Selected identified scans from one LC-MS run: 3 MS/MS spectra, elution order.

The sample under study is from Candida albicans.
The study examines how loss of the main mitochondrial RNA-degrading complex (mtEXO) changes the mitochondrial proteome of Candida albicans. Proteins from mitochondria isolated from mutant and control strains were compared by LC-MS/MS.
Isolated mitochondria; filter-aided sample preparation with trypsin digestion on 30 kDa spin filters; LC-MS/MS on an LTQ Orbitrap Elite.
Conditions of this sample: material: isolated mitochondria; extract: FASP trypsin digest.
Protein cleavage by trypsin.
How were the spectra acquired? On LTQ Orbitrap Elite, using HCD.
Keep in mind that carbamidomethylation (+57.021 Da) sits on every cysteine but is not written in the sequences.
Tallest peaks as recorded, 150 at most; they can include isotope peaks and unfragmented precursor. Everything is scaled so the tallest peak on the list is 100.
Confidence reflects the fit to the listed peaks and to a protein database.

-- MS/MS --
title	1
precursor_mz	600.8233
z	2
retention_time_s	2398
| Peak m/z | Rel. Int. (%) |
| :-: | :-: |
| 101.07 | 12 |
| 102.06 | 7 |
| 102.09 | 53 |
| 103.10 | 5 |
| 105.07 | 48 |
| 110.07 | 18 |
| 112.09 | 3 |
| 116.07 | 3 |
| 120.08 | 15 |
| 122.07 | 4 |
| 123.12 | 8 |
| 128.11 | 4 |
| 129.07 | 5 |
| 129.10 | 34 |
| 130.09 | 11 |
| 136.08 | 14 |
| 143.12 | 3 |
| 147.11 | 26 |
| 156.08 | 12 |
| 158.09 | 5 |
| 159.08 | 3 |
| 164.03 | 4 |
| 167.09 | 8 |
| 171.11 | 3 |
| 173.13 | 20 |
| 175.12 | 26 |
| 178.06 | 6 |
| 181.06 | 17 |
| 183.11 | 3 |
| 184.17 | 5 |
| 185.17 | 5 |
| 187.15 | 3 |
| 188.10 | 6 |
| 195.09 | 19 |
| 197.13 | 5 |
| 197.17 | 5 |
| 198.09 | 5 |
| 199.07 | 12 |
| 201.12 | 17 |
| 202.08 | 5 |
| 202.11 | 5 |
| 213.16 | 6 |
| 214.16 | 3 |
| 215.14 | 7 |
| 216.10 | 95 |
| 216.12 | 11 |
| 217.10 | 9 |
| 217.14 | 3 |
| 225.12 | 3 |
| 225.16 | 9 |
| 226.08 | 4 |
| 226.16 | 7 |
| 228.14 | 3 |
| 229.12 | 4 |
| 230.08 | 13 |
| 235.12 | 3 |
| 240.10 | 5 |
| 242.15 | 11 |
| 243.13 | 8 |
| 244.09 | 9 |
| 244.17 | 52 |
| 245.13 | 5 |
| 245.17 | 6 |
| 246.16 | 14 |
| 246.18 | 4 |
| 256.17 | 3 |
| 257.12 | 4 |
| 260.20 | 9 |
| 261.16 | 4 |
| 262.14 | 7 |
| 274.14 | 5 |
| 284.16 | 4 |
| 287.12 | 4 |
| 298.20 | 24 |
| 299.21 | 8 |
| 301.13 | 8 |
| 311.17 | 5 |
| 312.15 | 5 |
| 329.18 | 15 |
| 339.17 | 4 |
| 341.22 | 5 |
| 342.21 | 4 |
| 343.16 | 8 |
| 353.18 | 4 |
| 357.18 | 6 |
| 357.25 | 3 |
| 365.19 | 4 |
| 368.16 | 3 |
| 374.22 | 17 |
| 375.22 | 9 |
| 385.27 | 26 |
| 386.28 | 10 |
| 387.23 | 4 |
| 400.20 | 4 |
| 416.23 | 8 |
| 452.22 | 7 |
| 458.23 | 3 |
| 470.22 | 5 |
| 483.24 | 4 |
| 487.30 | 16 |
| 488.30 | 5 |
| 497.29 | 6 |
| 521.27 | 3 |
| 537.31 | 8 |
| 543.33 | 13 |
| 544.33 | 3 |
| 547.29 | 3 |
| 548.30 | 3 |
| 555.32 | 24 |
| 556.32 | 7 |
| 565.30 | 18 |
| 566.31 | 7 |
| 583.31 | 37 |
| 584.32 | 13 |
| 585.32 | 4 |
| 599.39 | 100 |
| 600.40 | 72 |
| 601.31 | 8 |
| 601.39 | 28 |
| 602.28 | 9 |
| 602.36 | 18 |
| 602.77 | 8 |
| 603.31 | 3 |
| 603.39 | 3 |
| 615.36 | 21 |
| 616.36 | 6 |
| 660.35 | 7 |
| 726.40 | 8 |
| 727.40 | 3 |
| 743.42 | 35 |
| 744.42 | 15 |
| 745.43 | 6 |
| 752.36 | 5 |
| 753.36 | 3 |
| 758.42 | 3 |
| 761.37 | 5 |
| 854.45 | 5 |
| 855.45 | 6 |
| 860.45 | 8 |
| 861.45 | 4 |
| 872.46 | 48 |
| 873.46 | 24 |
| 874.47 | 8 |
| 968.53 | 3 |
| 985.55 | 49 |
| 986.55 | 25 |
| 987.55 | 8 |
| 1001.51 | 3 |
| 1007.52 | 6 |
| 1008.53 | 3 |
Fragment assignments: 216.10 b2, 985.55 y8, 872.46 y7, 743.42 y6, 175.12 y1, 986.55 y8 iso1, 873.46 y7 iso1, 615.36 y5, 374.22 y3, 487.30 y4, 329.18 b3, 744.42 y6 iso1, 246.16 y2, 101.07 Imm-Q, 199.07 b2-NH3, 217.10 b2 iso1, 987.55 y8 iso2, 726.40 y6-NH3, 874.47 y7 iso2, 102.06 Imm-E, 188.10 a2, 616.36 y5 iso1, 745.43 y6 iso2, 312.15 b3-NH3, 488.30 y4 iso1, 158.09 y1-NH3, 854.45 y7-H2O, 198.09 b2-H2O, 311.17 b3-H2O, 458.23 b4, 112.09 Imm-R-NH3, 727.40 y6-NH3 iso1
Plausible peptides:
1) SQLEQQIQAR (prob. 99%)

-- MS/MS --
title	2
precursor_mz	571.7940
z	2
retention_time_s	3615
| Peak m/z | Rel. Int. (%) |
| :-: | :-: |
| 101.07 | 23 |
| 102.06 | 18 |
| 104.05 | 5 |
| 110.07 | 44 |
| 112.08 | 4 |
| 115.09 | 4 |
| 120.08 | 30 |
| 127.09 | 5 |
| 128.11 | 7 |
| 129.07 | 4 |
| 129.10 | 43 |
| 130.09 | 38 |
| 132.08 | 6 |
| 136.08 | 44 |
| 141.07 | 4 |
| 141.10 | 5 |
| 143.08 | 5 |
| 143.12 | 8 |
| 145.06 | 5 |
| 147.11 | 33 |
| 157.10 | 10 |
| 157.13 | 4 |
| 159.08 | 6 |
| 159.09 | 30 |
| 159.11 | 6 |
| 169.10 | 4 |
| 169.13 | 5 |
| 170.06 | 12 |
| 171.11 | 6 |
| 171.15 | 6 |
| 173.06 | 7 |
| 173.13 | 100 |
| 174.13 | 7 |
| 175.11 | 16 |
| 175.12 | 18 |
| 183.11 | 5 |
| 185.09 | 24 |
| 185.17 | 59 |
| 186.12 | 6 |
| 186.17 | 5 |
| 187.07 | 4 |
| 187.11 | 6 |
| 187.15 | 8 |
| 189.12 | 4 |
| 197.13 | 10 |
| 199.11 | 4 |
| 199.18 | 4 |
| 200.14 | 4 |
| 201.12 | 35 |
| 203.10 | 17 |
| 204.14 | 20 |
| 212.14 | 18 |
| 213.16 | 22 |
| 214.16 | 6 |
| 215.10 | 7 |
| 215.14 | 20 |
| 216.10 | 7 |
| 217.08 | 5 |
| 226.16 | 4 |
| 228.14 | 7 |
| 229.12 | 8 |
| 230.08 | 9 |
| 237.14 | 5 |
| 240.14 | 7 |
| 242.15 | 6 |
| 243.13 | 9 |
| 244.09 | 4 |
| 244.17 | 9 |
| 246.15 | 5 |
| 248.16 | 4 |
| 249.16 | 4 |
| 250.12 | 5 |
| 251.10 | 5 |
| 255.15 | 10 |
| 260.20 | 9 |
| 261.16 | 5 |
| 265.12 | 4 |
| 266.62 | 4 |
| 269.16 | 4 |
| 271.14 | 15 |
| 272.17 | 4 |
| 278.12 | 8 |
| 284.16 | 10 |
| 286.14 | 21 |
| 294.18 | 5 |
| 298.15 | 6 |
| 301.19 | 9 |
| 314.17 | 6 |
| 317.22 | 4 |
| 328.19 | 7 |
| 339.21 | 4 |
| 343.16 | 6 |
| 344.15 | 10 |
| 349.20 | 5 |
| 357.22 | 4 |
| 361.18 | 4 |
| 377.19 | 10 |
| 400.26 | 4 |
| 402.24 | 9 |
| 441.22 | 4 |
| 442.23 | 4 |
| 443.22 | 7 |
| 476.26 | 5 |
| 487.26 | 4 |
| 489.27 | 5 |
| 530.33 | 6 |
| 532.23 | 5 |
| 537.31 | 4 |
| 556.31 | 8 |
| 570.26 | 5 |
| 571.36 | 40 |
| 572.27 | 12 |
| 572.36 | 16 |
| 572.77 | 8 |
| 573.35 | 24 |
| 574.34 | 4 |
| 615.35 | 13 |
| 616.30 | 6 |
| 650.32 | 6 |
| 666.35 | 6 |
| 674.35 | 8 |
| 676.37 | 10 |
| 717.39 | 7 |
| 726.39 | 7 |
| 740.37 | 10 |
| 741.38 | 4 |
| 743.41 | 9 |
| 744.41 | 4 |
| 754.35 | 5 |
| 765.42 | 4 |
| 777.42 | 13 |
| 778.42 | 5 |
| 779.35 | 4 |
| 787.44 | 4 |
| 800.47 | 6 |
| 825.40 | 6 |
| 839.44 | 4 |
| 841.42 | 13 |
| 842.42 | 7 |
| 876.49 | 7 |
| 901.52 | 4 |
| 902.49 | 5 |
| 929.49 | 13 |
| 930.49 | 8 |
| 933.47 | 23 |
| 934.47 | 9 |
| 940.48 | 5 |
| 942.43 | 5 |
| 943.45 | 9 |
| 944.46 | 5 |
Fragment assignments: 129.10 y1-H2O, 130.09 y1-NH3, 147.11 y1, 120.08 Imm-F, 185.09 b2-H2O, 102.06 Imm-E, 203.10 b2, 175.11 a2, 841.42 y7, 777.42 y7-CH4SO, 284.16 b3-H2O, 740.37 y6, 676.37 y6-CH4SO, 876.49 y8-CH4SO, 842.42 y7 iso1, 778.42 y7-CH4SO iso1, 940.48 y8, 104.05 Imm-M, 294.18 y2, 441.22 y3, 741.38 y6 iso1
Plausible peptides:
1) TTVTGIEM(+15.99)FK (prob. 99%)

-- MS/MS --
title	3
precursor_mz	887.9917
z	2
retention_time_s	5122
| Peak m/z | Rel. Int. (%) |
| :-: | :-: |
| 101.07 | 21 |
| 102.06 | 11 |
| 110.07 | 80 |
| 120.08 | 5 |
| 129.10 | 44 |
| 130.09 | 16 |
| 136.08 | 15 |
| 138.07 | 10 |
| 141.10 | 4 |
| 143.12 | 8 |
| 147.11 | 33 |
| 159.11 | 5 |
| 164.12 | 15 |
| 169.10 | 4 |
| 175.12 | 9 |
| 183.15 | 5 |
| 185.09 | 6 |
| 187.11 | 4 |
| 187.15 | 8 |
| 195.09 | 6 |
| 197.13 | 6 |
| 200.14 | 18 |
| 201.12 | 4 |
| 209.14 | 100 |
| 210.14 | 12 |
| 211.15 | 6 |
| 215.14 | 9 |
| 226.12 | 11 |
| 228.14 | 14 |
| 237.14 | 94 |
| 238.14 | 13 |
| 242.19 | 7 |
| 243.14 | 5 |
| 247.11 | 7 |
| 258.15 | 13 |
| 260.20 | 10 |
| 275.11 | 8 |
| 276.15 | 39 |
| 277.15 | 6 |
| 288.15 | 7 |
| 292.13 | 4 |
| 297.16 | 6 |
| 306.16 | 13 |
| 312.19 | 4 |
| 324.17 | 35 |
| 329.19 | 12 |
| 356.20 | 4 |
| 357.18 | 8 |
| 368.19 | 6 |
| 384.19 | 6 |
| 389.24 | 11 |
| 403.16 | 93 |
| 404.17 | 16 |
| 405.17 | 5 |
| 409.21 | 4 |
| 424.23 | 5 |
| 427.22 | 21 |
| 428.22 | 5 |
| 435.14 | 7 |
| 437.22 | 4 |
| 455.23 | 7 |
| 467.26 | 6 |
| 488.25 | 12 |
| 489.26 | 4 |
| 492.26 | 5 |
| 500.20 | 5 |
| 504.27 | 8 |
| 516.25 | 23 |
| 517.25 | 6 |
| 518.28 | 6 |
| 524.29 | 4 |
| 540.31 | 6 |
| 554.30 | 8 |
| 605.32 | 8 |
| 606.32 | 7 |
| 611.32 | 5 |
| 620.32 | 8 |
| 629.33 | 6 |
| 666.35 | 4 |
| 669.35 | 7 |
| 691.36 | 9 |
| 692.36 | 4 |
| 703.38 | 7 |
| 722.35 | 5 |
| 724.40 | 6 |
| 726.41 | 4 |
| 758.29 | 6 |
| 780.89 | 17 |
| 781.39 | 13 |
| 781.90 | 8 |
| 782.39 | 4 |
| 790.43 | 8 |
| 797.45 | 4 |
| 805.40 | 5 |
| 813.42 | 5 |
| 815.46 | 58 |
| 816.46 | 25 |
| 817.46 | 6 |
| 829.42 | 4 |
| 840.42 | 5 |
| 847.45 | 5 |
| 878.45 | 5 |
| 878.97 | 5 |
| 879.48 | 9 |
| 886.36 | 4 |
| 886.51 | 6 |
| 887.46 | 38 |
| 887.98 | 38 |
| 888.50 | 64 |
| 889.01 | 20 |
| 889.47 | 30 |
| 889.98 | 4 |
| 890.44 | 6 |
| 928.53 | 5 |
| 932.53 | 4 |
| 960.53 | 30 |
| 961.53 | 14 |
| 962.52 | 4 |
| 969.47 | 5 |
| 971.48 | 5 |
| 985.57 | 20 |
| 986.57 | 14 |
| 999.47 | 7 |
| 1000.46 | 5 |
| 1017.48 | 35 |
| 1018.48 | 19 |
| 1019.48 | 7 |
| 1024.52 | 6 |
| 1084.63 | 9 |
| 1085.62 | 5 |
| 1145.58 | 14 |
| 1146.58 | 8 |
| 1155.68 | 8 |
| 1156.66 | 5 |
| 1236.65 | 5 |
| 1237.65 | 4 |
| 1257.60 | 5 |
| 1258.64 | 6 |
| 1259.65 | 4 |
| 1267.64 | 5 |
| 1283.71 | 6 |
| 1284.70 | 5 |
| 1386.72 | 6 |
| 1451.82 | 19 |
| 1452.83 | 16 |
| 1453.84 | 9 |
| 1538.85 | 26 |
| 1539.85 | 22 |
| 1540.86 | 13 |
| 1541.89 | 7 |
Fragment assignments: 209.14 a2, 237.14 b2, 110.07 Imm-H, 815.46 y7, 129.10 y1-H2O, 324.17 b3, 147.11 y1, 960.53 b11, 1538.85 y16, 816.46 y7 iso1, 1539.85 y16 iso1, 427.22 int. PLTD, 985.57 y9, 1451.82 y15, 1452.83 y15 iso1, 130.09 y1-NH3, 961.53 b11 iso1, 986.57 y9 iso1, 228.14 int. AVG, 258.15 y2-H2O, 1540.86 y16 iso2, 238.14 b2 iso1, 306.16 b3-H2O, 210.14 a2 iso1, 102.06 Imm-E, 389.24 y3, 226.12 int. PAG, 1453.84 y15 iso2, 691.36 b8, 215.14 int. LT, 1084.63 y10, 879.48 p-NH3++, 790.43 b9, 605.32 y5, 1155.68 y11, 187.15 int. LT-CO, 620.32 b7, 504.27 y4, 669.35 int. PLTDIE, 606.32 y5 iso1, 297.16 int. PAGA, 817.46 y7 iso2, 540.31 int. PLTDI, 1283.71 y13, 185.09 int. SP, 211.15 int. LP, 197.13 int. LT-H2O, 368.19 int. PAGAA, 467.26 int. PAGAAV, 847.45 b10, 928.53 y8, 492.26 b5, 878.97 p-H2O++, 243.14 int. IE, 424.23 b10++, 183.15 int. LP-CO, 1284.70 y13 iso1, 159.11 int. VS-CO, 428.22 int. PLTD iso1, 797.45 y7-H2O, 726.41 y15++, 312.19 int. PLT, 141.10 int. PA-CO, 169.10 int. PA, 187.11 int. VS
Plausible peptides:
1) HVSPAGAAVGLPLTDIEK (prob. 99%)